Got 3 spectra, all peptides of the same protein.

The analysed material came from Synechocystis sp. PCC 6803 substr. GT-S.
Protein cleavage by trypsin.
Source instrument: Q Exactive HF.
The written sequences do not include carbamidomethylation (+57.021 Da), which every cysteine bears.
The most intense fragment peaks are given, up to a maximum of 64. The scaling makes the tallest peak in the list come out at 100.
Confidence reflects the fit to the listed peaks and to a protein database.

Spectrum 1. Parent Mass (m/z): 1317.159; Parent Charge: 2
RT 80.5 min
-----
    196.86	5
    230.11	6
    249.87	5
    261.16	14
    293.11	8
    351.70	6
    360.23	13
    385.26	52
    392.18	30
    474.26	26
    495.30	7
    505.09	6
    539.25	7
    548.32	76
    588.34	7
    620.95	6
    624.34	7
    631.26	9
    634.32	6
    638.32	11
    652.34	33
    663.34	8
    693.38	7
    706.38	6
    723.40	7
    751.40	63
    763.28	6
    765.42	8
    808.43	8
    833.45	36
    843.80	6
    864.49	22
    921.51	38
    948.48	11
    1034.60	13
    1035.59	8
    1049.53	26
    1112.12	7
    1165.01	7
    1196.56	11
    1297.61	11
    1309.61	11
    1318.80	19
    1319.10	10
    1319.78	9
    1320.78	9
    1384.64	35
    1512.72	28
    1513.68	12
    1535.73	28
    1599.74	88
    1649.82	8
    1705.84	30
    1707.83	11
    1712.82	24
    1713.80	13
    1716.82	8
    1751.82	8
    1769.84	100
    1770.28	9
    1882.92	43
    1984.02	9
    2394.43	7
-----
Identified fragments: {"261.16": "b2", "293.11": "internal YE", "360.23": "b3", "385.26": "y3", "392.18": "internal VYE", "539.25": "internal FVYE", "548.32": "y4", "624.34": "a5", "634.32": "b5-18", "652.34": "b5", "663.34": "y5", "723.40": "a6", "751.40": "b6", "833.45": "y7", "864.49": "b7", "921.51": "b8", "948.48": "y8", "1034.60": "b9", "1049.53": "y9", "1196.56": "y10", "1297.61": "y11", "1384.64": "y12", "1512.72": "y13", "1535.73": "y14-64", "1599.74": "y14", "1705.84": "y16-64", "1712.82": "y15", "1751.82": "y16-18", "1769.84": "y16", "1882.92": "y17"}
Call: LFVYEVIGLSQSTM(ox)TDGLDYPIR (prob. 99%)

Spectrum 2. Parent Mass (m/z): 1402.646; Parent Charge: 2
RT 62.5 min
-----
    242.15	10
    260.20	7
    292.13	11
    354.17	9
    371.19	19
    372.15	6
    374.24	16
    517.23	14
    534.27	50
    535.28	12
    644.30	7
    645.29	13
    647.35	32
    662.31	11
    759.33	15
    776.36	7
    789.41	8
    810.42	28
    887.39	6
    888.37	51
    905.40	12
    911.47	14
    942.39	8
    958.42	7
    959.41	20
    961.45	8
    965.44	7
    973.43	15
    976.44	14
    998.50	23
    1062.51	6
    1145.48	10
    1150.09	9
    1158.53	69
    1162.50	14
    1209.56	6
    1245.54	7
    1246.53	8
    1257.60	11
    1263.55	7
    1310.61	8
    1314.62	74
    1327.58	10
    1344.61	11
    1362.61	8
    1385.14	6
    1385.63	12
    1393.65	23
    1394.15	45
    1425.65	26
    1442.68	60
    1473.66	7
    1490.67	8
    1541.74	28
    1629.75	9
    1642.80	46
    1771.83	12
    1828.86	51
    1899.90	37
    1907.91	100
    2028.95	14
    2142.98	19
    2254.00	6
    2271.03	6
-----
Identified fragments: {"242.15": "b2", "260.20": "y2", "292.13": "internal YQ", "354.17": "b3-17", "371.19": "b3", "372.15": "internal QNE", "374.24": "y3", "517.23": "b4-17", "534.27": "y4", "644.30": "b5-18", "645.29": "b5-17", "647.35": "y5", "662.31": "b5", "759.33": "b6-17", "776.36": "b6", "810.42": "y6", "887.39": "b7-18", "888.37": "b7-17", "905.40": "b7", "911.47": "y7", "958.42": "b8-18", "959.41": "b8-17", "976.44": "b8", "998.50": "y8", "1145.48": "b10-17", "1158.53": "y9", "1162.50": "b10", "1245.54": "b11-18", "1246.53": "b11-17", "1257.60": "y10", "1263.55": "b11", "1314.62": "y11", "1344.61": "b12-18", "1362.61": "b12", "1393.65": "precursor-18^2+", "1394.15": "precursor-18^2+ isotope", "1425.65": "y12-17", "1442.68": "y12", "1473.66": "b13-17", "1490.67": "b13", "1541.74": "y13", "1629.75": "b15-17", "1642.80": "y14", "1771.83": "y15", "1828.86": "y16", "1899.90": "y17", "2028.95": "y18", "2142.98": "y19", "2254.00": "b20-17", "2271.03": "b20"}
Call: QLEYQNEAGETVQGVCSTYLCNIK (prob. 99%)

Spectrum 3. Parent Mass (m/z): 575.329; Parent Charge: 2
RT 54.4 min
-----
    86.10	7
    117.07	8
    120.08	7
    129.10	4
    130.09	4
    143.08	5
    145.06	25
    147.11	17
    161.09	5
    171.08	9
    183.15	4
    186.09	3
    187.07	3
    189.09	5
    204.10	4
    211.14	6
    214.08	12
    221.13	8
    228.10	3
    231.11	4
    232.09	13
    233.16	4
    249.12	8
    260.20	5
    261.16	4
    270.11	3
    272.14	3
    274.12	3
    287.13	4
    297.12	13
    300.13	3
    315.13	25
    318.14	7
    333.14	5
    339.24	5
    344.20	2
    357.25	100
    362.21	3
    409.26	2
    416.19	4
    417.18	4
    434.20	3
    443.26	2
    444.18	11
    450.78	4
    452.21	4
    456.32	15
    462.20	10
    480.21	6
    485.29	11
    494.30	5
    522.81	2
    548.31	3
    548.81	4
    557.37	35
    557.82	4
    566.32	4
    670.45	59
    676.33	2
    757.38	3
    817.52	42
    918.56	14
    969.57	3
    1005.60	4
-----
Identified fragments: {"86.10": "L/I immonium", "117.07": "a2", "120.08": "F immonium", "129.10": "y1-18", "130.09": "y1-17", "145.06": "b2", "147.11": "y1", "161.09": "internal ST-28", "171.08": "internal ST-18", "183.15": "internal PL-28", "189.09": "internal ST", "204.10": "a3", "211.14": "internal PL", "214.08": "b3-18", "221.13": "internal TF-28", "231.11": "internal TF-18", "232.09": "b3", "233.16": "internal FI-28", "249.12": "internal TF", "260.20": "y2", "261.16": "internal FI", "315.13": "b4-18", "333.14": "b4", "339.24": "y3-18", "344.20": "internal TFI-18", "357.25": "y3", "362.21": "internal TFI", "409.26": "y7^2+", "450.78": "y8-18^2+", "452.21": "a5", "456.32": "y4", "462.20": "b5-18", "480.21": "b5", "494.30": "y9-18^2+", "522.81": "y10-18^2+", "557.37": "y5", "566.32": "precursor-18^2+", "670.45": "y6", "676.33": "b7-18", "817.52": "y7", "918.56": "y8", "1005.60": "y9"}
Call: SGSTFITVPLK (prob. 99%)

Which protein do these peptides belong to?
Ferredoxin--NADP reductase (petH, Q55318).

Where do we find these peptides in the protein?
LFVYEVIGLSQSTMTDGLDYPIR (20-42), SGSTFITVPLK (44-54), QLEYQNEAGETVQGVCSTYLCNIK (216-239).

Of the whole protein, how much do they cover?
Covered residues: 58/413 (14%).